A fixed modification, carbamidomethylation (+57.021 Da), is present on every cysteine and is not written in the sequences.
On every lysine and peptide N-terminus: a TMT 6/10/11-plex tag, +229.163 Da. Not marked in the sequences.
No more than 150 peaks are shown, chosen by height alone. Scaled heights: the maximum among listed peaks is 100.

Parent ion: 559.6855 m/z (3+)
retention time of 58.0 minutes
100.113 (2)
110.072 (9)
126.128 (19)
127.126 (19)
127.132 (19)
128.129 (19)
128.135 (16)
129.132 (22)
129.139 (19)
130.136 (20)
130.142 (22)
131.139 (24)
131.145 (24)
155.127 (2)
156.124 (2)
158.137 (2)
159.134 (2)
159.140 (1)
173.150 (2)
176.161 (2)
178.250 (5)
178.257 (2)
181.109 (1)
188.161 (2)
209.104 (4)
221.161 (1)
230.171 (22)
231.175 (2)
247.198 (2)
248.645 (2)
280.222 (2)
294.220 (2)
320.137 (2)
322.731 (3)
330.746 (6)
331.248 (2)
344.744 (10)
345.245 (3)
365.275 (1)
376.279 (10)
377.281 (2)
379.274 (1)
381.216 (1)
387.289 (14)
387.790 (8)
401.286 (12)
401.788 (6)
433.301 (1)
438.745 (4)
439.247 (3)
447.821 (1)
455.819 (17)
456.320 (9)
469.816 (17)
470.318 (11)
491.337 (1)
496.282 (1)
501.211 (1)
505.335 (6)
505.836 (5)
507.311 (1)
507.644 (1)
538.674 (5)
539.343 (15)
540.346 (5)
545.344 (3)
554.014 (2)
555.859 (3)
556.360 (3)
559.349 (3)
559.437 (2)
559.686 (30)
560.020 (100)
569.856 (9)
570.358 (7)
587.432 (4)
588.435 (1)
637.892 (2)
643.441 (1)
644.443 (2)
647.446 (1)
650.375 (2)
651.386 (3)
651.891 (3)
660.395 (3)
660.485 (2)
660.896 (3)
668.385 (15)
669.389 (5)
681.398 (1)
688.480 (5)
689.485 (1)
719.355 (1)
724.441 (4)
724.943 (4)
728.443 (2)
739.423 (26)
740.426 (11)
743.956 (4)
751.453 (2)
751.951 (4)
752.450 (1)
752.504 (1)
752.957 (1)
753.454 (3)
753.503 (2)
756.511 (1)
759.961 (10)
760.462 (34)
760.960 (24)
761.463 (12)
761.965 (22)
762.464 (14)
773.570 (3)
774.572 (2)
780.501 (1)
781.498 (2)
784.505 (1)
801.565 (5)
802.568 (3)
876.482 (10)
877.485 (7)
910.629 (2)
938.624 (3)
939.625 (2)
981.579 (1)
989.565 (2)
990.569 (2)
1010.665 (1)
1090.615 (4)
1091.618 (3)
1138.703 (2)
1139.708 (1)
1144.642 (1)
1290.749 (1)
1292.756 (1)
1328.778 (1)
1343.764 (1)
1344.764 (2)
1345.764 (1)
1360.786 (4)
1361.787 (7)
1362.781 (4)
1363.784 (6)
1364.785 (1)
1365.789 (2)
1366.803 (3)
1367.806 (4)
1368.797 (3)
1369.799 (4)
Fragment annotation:
imm(H): 110.072
tag reporter: 126.128
tag reporter: 127.126
tag reporter: 127.132
tag reporter: 128.129
tag reporter: 128.135
tag reporter: 129.132
tag reporter: 129.139
tag reporter: 130.136
tag reporter: 130.142
tag reporter: 131.139
tag reporter: 131.145
int(HA-28): 181.109
int(HA): 209.104
tag ion: 230.171
tag ion isotope: 231.175
b1^2+: 294.220
b2^2+: 344.744
b2^2+ isotope: 345.245
y1: 376.279
y1 isotope: 377.281
b3^2+: 401.286
b3^2+ isotope: 401.788
y5^2+: 438.745
y5^2+ isotope: 439.247
b4^2+: 469.816
b4^2+ isotope: 470.318
int(HAEY): 501.211
b5^2+: 505.335
b5^2+ isotope: 505.836
y2: 539.343
y2 isotope: 540.346
precursor-17^3+: 554.014
precursor^3+: 559.686
b6^2+: 569.856
b6^2+ isotope: 570.358
b1: 587.432
b1 isotope: 588.435
y3-18: 650.375
b7^2+: 651.386
b7^2+ isotope: 651.891
a2: 660.485
y3: 668.385
y3 isotope: 669.389
b2: 688.480
b2 isotope: 689.485
y4: 739.423
y4 isotope: 740.426
a3: 773.570
a3 isotope: 774.572
b3: 801.565
b3 isotope: 802.568
y5: 876.482
y5 isotope: 877.485
a4: 910.629
b4: 938.624
b4 isotope: 939.625
y6: 989.565
y6 isotope: 990.569
y7: 1090.615
y7 isotope: 1091.618
b6: 1138.703
b6 isotope: 1139.708
Top hit: KTLHAEYK - 99%
Modified residues: only the fixed ones
Formula: C69[13C]12H132N15[15N]3O19
Theoretical neutral mass: 1676.0230 Da
Precursor error: +7.0 ppm
Intensity explained: 56%
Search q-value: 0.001
Protein: P-type Ca(2+) transporter (Dhaf_2380, B8FTH5)
Residues: 404-411
Taxon: Desulfitobacterium hafniense

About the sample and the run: This sample is of Desulfitobacterium hafniense DCB-2 origin. Sample conditions: strain: DCB-2; material: cells; extract: OFF-Gel peptide fraction; fraction: 11. The sample was digested using trypsin. Spectra from Orbitrap Fusion Lumos, fragmentation method HCD.